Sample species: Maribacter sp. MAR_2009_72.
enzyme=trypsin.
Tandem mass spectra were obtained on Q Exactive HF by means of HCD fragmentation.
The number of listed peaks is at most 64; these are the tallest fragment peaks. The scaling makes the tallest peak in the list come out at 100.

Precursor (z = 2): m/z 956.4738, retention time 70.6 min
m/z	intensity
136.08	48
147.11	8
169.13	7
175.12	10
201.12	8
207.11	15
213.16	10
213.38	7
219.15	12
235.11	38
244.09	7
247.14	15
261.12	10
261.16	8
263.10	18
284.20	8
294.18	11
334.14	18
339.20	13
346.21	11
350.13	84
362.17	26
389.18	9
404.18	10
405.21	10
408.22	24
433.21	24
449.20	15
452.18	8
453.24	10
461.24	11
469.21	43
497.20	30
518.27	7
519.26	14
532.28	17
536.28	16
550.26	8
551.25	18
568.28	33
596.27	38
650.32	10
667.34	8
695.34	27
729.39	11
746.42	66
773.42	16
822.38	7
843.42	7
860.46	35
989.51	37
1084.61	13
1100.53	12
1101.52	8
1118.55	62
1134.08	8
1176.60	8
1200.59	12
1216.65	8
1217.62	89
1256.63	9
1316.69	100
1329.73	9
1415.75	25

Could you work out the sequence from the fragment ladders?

The precursor is at m/z 956.4738, its charge is 2+, and its neutral mass is 1910.933 Da.

y series, read from the C-terminus, starting from water plus a proton (19.018):
y1 147.11: +128.09 = K
y2 294.18: +147.07 = F
y3 408.22: +114.04 = N
y4 536.28: +128.06 = Q
y6 746.42: +210.14 = tentatively L/I + P, order unknown
y7 860.46: +114.04 = N
y8 989.51: +129.05 = E
y9 1118.55: +129.04 = E
y10 1217.62: +99.07 = V
y11 1316.69: +99.07 = V
y12 1415.75: +99.06 = V
Taking the last y ion from MH+ leaves 496.19 = residues not identified by this step

b ions, from the N-terminus, starting at a proton (1.007):
b2 235.11: +234.10 = tentatively A + Y, or F + S, or H + P, order unknown
b3 350.13: +115.02 = D
b4 497.20: +147.07 = F
b5 596.27: +99.07 = V
b6 695.34: +99.07 = V

Together the steps give [gap 234.10]DFVVVEEN[gap 210.14]QNFK, with each open stretch written as its mass.

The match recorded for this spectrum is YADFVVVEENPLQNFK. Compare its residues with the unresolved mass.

YA accounts for the 234.10 gap (calc. 234.100).
PL accounts for the 210.14 gap (calc. 210.137).
Whole peptide: calculated 1910.941 Da, measured 1910.933.

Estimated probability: 0.99
Peaks accounted for: 147.11 y1, 294.18 y2, 408.22 y3, 536.28 y4, 746.42 y6, 860.46 y7, 989.51 y8, 1118.55 y9, 1217.62 y10, 1316.69 y11, 1415.75 y12, 235.11 b2, 350.13 b3, 497.20 b4, 596.27 b5, 695.34 b6, 518.27 y4-H2O, 519.26 y4-NH3, 729.39 y6-NH3, 1100.53 y9-H2O, 1101.52 y9-NH3, 1200.59 y10-NH3, 207.11 a2, 469.21 a4, 568.28 a5, 667.34 a6, 219.15 int. FV-CO, 244.09 int. EN, 247.14 int. FV, 263.10 int. DF, 334.14 int. ADF, 339.20 int. PLQ, 346.21 int. FVV, 362.17 int. DFV, 433.21 int. ADFV, 453.24 int. NPLQ, 461.24 int. DFVV, 136.08 imm Y